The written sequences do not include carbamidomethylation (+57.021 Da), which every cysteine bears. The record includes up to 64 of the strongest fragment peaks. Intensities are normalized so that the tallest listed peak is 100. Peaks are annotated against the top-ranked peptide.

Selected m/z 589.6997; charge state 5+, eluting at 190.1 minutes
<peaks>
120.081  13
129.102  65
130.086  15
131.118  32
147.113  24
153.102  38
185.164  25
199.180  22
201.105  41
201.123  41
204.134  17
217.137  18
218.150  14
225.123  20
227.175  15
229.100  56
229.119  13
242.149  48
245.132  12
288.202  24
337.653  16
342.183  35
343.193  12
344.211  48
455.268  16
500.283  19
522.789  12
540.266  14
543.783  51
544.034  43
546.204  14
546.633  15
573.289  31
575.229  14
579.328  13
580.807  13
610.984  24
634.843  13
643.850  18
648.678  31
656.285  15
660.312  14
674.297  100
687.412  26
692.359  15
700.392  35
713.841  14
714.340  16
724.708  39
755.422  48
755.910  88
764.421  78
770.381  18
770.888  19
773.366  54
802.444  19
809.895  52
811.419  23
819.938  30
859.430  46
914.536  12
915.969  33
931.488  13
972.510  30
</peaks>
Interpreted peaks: y1 147.113, y2 204.134, y6 687.412, y6(2+) 344.211, y7 802.444, y8 931.488, y9(2+) 522.789, y11(2+) 660.312, y14(2+) 809.895, y14(3+) 540.266, y15(2+) 859.430, y15(3+) 573.289, y16(2+) 915.969, y16(3+) 610.984, y17(2+) 972.510, y17(3+) 648.678, y19(3+) 724.708, b3 343.193, b6 674.297, b6(2+) 337.653, b7 773.366, b13(2+) 692.359, y1-H2O 129.102, y1-NH3 130.086, b6-H2O 656.285, internal PMI 342.183, internal PMIL 455.268
Match: VKDTDDVPMILVGNKCDLEDERVVGK
Estimated confidence: very high
Molecular formula: C124H210N34O44S2; Calculated mass: 2943.4682 Da; Error: -2.0 ppm; Intensity explained: 44%; Cleavages seen: 15 of 25

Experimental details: Biological source: Homo sapiens. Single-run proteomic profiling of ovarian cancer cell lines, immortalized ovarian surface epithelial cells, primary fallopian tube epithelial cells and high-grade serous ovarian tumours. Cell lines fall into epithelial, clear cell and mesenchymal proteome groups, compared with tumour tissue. Sample details: material: cell line; strain: PEO1. Protein digestion was performed with trypsin. The fragments were produced by HCD.